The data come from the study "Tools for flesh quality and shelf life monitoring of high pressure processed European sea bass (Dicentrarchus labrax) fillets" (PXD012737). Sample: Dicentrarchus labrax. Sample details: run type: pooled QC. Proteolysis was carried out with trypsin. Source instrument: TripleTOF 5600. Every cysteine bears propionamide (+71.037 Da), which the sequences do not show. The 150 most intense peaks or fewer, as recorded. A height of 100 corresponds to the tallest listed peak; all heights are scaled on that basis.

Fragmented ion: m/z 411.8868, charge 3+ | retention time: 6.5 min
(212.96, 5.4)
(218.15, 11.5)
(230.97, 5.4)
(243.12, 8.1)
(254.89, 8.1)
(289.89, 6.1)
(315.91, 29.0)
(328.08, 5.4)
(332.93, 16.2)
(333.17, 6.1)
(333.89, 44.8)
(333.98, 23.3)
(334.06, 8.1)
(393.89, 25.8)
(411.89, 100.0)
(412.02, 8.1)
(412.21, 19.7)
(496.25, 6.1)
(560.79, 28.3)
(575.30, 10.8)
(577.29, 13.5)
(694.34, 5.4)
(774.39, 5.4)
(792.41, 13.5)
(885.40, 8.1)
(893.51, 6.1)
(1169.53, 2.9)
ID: IEAQSKPFDAK (secure)
Modifications: none; Elemental formula: C55H88N14O18; Theoretical neutral mass: 1232.6401 Da; Mass error: -1.2 ppm; Intensity explained: 18%; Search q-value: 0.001
Peak identities: {"218.15": "y2", "333.17": "y3", "577.29": "y5", "792.41": "y7", "496.25": "y9++", "560.79": "y10++"}